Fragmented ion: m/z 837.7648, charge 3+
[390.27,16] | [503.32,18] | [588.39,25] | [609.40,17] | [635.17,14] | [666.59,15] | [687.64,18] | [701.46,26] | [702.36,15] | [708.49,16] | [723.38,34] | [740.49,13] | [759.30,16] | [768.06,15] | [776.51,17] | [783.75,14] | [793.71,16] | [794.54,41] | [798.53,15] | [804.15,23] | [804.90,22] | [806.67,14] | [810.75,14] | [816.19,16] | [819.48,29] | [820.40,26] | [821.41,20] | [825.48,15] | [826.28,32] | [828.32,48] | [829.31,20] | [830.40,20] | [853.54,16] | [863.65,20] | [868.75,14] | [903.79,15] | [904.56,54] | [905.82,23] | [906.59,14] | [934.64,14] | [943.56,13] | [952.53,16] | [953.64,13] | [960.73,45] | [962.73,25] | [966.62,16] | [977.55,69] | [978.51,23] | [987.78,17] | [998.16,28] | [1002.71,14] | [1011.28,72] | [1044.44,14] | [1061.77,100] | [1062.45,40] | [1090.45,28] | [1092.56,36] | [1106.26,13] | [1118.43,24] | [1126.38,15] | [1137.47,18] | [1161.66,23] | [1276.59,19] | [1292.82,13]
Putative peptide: M(+15.99)ELTTIAKPYAN(+0.98)AIFEIAQQNK
How sure: 0.98
Calculated mass: 2510.2727 Da; Backbone bonds with an ion: 14 of 21; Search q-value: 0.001; Neutral mass: 2510.273 Da; Stretches of unproven order: M1-E2, I6-A7, P9-N12, A13-I14, N21-K22
Ions assigned:
[390.27,16] <b3> | [503.32,18] <?> | [588.39,25] <y5> | [609.40,17] <b11-H2O++> | [635.17,14] <?> | [666.59,15] <?> | [687.64,18] <?> | [701.46,26] <y6> | [702.36,15] <y6 iso1> | [708.49,16] <?> | [723.38,34] <?> | [740.49,13] <?> | [759.30,16] <?> | [768.06,15] <b14++> | [776.51,17] <b7> | [783.75,14] <?> | [793.71,16] <?> | [794.54,41] <?> | [798.53,15] <?> | [804.15,23] <?> | [804.90,22] <?> | [806.67,14] <?> | [810.75,14] <?> | [816.19,16] <?> | [819.48,29] <?> | [820.40,26] <?> | [821.41,20] <?> | [825.48,15] <?> | [826.28,32] <?> | [828.32,48] <?> | [829.31,20] <?> | [830.40,20] <y7> | [853.54,16] <?> | [863.65,20] <?> | [868.75,14] <y15++> | [903.79,15] <?> | [904.56,54] <b8> | [905.82,23] <?> | [906.59,14] <?> | [934.64,14] <?> | [943.56,13] <?> | [952.53,16] <?> | [953.64,13] <?> | [960.73,45] <y17++> | [962.73,25] <b17++> | [966.62,16] <?> | [977.55,69] <y8> | [978.51,23] <y8 iso1> | [987.78,17] <?> | [998.16,28] <b18++> | [1002.71,14] <?> | [1011.28,72] <y18++> | [1044.44,14] <?> | [1061.77,100] <y19++> | [1062.45,40] <b19++> | [1090.45,28] <?> | [1092.56,36] <?> | [1106.26,13] <?> | [1118.43,24] <y20++> | [1126.38,15] <b20++> | [1137.47,18] <?> | [1161.66,23] <y10> | [1276.59,19] <?> | [1292.82,13] <?>

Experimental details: Organisms in this study: Bathymodiolus thermophilus and Bathymodiolus azoricus. Sample conditions: material: gill tissue. The digesting enzyme was trypsin. Fragments were measured at unit resolution, so match them within 0.5 m/z.